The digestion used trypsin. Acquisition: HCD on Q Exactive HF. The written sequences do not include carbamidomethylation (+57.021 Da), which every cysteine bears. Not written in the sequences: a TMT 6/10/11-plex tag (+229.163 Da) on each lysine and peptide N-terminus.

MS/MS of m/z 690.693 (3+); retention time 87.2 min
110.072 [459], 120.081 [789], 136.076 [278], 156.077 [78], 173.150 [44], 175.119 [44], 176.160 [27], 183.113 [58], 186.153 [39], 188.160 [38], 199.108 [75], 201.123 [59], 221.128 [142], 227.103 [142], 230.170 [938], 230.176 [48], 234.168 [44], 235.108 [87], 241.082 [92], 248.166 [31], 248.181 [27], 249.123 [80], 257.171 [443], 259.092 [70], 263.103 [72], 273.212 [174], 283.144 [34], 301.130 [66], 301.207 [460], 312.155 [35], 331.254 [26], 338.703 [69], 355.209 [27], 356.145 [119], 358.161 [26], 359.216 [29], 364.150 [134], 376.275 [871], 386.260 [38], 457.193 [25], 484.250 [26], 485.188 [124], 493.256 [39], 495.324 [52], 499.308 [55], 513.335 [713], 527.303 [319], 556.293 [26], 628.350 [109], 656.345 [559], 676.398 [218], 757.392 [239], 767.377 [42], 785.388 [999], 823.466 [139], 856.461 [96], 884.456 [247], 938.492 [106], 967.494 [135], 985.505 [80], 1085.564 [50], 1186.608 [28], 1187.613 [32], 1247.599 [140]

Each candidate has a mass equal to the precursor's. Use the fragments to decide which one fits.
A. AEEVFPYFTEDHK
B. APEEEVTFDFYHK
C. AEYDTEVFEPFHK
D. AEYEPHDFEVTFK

Candidate B, APEEEVTFDFYHK.

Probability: 0.99
Matched peaks: 110.072: imm(H) | 120.081: imm(F) | 136.076: imm(Y) | 183.113: internal-VT-H2O | 199.108: internal-PE-CO | 201.123: internal-VT | 221.128: internal-TF-CO | 227.103: internal-PE | 230.170: intact tag | 235.108: internal-FD-CO | 241.082: internal-EE-H2O | 249.123: internal-TF | 257.171: y2 2+ | 259.092: internal-EE | 263.103: internal-FD | 273.212: a1 | 301.130: internal-YH | 301.207: b1 | 338.703: y3 2+ | 356.145: internal-PEE | 358.161: internal-EEV | 364.150: internal-TFD | 376.275: y1 | 485.188: internal-PEEE | 495.324: y2-H2O | 499.308: a3 | 513.335: y2 | 527.303: b3 | 628.350: a4 | 656.345: b4 | 676.398: y3 | 757.392: a5 | 767.377: b5-H2O | 785.388: b5 | 823.466: y4 | 856.461: a6 | 884.456: b6 | 938.492: y5 | 967.494: b7-H2O | 985.505: b7 | 1085.564: y6 | 1186.608: y7 | 1187.613: y7 isotope | 1247.599: b9